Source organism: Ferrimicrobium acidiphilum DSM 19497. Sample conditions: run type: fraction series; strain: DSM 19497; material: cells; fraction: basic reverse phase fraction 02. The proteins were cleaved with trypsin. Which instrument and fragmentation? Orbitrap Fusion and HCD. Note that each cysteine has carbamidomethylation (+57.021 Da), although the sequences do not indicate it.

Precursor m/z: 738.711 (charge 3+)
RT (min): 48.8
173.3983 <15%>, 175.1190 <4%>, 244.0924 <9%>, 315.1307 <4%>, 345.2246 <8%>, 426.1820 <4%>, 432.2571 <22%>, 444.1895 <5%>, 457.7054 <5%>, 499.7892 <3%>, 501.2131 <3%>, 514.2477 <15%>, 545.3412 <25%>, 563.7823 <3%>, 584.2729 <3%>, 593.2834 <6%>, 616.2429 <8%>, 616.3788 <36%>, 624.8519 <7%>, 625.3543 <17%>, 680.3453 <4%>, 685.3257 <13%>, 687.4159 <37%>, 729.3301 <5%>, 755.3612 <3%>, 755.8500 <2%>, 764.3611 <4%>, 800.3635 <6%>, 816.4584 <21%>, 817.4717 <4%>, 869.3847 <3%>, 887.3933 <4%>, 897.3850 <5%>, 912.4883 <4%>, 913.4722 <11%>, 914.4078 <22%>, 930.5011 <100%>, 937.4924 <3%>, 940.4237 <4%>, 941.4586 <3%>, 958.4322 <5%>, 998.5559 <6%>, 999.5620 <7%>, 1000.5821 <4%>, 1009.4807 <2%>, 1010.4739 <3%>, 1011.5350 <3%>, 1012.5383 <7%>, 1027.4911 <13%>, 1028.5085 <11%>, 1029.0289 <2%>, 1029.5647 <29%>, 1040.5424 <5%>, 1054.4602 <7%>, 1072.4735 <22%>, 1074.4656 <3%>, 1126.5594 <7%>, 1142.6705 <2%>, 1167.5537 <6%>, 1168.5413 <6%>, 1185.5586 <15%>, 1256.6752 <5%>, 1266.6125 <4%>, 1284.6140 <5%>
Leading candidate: GTPGMSGADLANLVNEAALSAVR - secure, 99%
Mods: none; Chemical formula: C92H156N28O33S; Bonds covered: 13 of 22; From protein: ATP-dependent zinc metalloprotease FtsH (ftsH1, A0A0D8FZ00); Protein positions: 396-418; Stretches of unproven order: G1-M5, S6-L10, A21-V22
Peak annotations:
mz,ion
930.5011,y9
687.4159,y7
616.3788,y6
1029.5647,y10
545.3412,y5
1072.4735,b12
432.2571,y4
816.4584,y8
1185.5586,b13
913.4722,y9-NH3
244.0924,int(NE)
345.2246,y3
1054.4602,b12-H2O
1012.5383,y10-NH3
1167.5537,b13-H2O
1168.5413,b13-NH3
444.1895,b5
958.4322,b11
887.3933,b10
940.4237,b11-H2O
912.4883,y9-H2O
1266.6125,b14-H2O
315.1307,int(NEA)
175.1190,y1
426.1820,b5-H2O
869.3847,b10-H2O
501.2131,int(PGMSGA)